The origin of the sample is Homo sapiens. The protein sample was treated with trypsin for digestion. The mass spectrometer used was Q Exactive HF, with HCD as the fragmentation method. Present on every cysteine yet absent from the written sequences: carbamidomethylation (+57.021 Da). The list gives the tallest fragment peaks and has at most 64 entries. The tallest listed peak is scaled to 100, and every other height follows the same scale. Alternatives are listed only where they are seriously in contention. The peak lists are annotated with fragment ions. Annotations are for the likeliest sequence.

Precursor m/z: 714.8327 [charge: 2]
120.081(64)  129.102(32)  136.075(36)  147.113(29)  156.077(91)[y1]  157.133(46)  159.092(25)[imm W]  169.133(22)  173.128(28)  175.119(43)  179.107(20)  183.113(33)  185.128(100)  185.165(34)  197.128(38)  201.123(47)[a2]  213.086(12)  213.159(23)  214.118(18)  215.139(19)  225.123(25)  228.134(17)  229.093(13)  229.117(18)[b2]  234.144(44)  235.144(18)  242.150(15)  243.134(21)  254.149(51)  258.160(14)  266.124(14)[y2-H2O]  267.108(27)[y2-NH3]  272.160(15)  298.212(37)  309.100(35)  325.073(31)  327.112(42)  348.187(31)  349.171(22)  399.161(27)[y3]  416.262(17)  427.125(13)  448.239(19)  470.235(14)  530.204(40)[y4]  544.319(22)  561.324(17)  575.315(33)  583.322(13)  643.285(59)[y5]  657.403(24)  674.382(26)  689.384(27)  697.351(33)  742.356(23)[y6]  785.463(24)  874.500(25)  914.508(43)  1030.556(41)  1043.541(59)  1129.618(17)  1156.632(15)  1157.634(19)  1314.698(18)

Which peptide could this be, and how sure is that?
* LDNGTWVLMDQH (prob. 0.99)

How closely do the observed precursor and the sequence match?
The m/z calculates to 714.8325, so the error is +0.3 ppm.